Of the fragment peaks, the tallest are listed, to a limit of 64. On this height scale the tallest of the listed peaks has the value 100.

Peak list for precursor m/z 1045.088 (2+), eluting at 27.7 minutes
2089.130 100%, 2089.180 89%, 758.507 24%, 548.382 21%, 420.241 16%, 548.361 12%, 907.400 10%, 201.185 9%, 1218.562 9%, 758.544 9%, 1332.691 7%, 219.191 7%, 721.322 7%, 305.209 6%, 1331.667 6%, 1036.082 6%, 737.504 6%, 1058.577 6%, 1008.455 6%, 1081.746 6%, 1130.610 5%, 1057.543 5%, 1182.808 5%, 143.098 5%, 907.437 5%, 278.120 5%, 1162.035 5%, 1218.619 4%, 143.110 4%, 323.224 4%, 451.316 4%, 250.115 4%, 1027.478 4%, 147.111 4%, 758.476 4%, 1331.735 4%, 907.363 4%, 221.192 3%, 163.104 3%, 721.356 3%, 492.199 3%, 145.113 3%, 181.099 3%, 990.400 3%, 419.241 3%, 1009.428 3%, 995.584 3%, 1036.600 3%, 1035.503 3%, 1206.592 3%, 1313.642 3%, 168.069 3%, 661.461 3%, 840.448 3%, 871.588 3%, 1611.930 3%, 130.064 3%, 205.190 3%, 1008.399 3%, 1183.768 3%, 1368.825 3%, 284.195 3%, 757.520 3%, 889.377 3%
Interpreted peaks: 451.316 (y1+ +K(itraq8)) | 548.361 (y2+ +P) | 661.461 (y3+ +L) | 758.507 (y4+ +P) | 871.588 (y5+ +L) | 1081.746 (y7+ +PL) | 1368.825 (y10+ +ADT) | 420.241 (b1+ +(itraq8)-N(deam)) | 721.322 (b4+ +GED) | 907.400 (b6+ +AD) | 1008.455 (b7+ +T) | 1218.562 (b9+ +PL) | 1331.667 (b10+ +L) | 889.377 (b6-H2O+) | 1313.642 (b10-H2O+) | 1036.082 (precursor-H2O++)
Putative peptide: (itraq8)-N(deam)GEDADTPLLPLPK(itraq8)
Certainty: 99%
Mods: an iTRAQ 8-plex tag on the N-terminus, deamidation on N1 and an iTRAQ 8-plex tag on K14
Matched intensity: 23%
Cleavages seen: 9 of 13
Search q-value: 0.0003

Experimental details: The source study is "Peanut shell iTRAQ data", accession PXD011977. The sample comes from Arachis hypogaea. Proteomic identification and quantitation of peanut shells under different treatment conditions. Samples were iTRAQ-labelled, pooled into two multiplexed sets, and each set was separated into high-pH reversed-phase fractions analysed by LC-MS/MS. Experimental condition: run type: fraction series; material: shell; extract: high-pH reversed-phase peptide fraction; itraq channels: mixed treatment conditions. Digest: trypsin. Acquired on TripleTOF 5600.